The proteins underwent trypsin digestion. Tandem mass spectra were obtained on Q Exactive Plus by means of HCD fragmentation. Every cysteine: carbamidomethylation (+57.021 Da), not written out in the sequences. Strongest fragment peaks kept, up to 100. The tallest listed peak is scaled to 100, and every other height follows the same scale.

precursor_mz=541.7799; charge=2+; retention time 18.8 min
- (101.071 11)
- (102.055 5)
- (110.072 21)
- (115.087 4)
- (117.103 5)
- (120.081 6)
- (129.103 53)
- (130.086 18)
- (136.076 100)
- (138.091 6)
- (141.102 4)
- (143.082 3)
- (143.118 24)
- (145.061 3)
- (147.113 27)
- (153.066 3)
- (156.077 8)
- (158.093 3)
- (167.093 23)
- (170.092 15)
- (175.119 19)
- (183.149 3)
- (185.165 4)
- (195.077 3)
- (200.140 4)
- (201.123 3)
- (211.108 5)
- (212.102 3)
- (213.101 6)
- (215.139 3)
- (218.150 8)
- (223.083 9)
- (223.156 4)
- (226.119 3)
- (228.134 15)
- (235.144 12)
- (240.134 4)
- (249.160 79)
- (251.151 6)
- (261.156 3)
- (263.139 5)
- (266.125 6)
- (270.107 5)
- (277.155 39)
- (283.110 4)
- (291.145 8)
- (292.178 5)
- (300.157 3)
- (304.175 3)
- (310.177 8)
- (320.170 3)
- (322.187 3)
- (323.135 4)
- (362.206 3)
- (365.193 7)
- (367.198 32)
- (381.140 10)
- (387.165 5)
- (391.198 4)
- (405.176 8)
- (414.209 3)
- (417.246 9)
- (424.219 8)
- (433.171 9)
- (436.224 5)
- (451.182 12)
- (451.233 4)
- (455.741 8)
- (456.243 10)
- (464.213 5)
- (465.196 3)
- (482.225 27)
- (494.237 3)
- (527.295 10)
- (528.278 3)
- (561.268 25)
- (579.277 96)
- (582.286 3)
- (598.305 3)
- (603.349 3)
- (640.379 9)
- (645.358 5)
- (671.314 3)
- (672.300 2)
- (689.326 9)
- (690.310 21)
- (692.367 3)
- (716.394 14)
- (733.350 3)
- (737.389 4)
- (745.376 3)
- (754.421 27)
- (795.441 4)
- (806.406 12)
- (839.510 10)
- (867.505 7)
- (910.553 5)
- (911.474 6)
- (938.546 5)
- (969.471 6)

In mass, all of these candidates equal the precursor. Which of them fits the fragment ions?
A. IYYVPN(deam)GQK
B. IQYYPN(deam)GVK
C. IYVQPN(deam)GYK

C (IYVQPN(deam)GYK). For the b and y ions, the match counts are 4 for A, 2 for B and 8 for C.

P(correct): 0.99
Annotation: 101.071 is Q immonium, 129.103 is y1-H2O, 130.086 is y1-NH3, 136.076 is Y immonium, 147.113 is y1, 200.140 is internal-VQ-CO, 226.119 is internal-QP, 228.134 is internal-VQ, 235.144 is internal-YV-CO, 249.160 is a2, 263.139 is internal-YV, 270.107 is internal-PN(deam)G, 277.155 is b2, 310.177 is y2, 367.198 is y3, 391.198 is internal-YVQ, 433.171 is internal-PN(deam)GY, 464.213 is y4-H2O, 465.196 is y4-NH3, 482.225 is y4, 579.277 is y5, 690.310 is y6-NH3, 806.406 is y7, 969.471 is y8